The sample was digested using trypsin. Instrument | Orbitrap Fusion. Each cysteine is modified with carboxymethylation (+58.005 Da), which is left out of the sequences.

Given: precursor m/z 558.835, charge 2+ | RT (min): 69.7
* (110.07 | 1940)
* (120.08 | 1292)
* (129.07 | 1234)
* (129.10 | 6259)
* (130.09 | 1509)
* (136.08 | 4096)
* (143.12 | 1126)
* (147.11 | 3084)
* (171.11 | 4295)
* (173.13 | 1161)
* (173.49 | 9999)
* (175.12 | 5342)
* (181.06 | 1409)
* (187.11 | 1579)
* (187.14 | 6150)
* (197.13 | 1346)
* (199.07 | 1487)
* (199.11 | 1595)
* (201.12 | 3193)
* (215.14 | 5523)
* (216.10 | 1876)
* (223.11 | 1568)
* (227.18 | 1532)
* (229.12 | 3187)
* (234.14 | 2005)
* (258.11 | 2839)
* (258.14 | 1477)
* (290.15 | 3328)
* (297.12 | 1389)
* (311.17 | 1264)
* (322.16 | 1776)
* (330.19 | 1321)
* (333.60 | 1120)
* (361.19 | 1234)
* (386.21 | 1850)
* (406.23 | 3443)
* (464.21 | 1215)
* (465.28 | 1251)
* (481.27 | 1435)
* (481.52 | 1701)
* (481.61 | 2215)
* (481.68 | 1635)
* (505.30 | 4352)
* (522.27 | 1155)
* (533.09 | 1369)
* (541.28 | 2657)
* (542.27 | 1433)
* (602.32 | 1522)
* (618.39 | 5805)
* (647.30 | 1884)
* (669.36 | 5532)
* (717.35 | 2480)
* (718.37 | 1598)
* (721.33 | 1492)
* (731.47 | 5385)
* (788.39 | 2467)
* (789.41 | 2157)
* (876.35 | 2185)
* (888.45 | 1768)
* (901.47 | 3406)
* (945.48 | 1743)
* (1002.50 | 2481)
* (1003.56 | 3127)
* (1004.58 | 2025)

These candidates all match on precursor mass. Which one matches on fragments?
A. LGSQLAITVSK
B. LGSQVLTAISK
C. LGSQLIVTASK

Answer: C, LGSQLIVTASK.

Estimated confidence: 0.99
Explained peaks: {"y1": 147.11, "y2": 234.14, "y4": 406.23, "y5": 505.30, "y6": 618.39, "y7": 731.47, "y10": 1003.56, "b2": 171.11, "b3": 258.14, "b4": 386.21, "y1-H2O": 129.10, "y1-NH3": 130.09, "y9-NH3 2+": 465.28, "a2": 143.12}